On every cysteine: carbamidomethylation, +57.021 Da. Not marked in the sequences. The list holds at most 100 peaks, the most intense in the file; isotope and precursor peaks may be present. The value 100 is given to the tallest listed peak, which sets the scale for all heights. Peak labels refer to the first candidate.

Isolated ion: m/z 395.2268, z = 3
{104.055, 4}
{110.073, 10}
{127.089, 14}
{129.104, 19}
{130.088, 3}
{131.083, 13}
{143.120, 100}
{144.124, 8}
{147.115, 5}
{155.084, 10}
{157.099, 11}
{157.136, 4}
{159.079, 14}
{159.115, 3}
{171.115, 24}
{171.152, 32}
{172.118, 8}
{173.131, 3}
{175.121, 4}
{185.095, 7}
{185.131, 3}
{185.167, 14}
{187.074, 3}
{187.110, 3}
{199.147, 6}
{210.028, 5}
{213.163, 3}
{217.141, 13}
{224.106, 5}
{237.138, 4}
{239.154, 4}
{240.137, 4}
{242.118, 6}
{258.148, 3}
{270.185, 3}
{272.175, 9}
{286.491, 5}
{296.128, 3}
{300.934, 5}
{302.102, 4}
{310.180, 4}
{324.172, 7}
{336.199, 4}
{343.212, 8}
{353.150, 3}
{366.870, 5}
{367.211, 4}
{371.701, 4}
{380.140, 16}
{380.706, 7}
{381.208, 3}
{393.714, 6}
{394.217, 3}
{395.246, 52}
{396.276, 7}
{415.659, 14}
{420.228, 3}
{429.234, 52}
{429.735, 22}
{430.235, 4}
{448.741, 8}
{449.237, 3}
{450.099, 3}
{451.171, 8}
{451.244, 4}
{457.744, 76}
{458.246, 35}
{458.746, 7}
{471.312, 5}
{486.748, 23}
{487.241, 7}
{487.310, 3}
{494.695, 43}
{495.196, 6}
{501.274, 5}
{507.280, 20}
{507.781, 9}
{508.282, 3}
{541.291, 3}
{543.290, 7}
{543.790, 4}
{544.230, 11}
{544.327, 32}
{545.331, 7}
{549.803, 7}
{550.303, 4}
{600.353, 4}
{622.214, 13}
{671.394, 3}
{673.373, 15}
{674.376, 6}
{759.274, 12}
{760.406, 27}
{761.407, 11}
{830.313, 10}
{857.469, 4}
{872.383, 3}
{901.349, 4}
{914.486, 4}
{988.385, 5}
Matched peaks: y1 +R = 175.121, y2 +P = 272.175, y4 +SK = 487.310, y5 +G = 544.327, y6 +E = 673.373, y7 +S = 760.406, y7 2+ = 380.706, y8 2+ +P = 429.234, y9 +G = 914.486, y9 2+ = 457.744, y10 2+ +V = 507.280, b2 +GI = 171.115, b3 +V = 270.185, y7-H2O 2+ = 371.701, y8-H2O 2+ = 420.228, y9-H2O 2+ = 448.741, a2 = 143.120, int GP-CO = 127.089, int VG-CO = 129.104, int GP = 155.084, int VG = 157.099, int EG-CO = 159.079, int PS = 185.095, int EG = 187.074, int GPS-H2O = 224.106, int GPS = 242.118, a2 iso1 = 144.124, b2 iso1 = 172.118, y7 2+ iso1 = 381.208, y8 2+ iso1 = 429.735, y8 2+ iso2 = 430.235, y9 2+ iso1 = 458.246, y9 2+ iso2 = 458.746, y10 2+ iso1 = 507.781, y10 2+ iso2 = 508.282, y5 iso1 = 545.331, y6 iso1 = 674.376, y7 iso1 = 761.407
Proposed peptide: GIVGPSEGSKPR
Match confidence: 0.99
Other contenders: -
Mods: none | Elemental formula: C50H86N16O17 | Precursor mass error: +19.3 ppm | Bond coverage: 9 of 11 | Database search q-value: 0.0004 | Precursor neutral mass: 1182.659 Da | Order not fixed by the main ion series: G1-I2, S9-K10
Probable co-eluting peptide: VLADDAEKPAR/3 at m/z 395.55, with b2 = 213.163, y3 = 343.212, y4 = 471.312, y5 = 600.353, y6 = 671.394

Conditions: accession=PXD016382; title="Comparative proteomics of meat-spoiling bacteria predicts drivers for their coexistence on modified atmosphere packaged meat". Conditions of this sample: material: bacterial cells; medium: meat simulation medium; time: exponential growth phase. Digestion enzyme: trypsin. Run on Q Exactive HF-X, fragmented with HCD.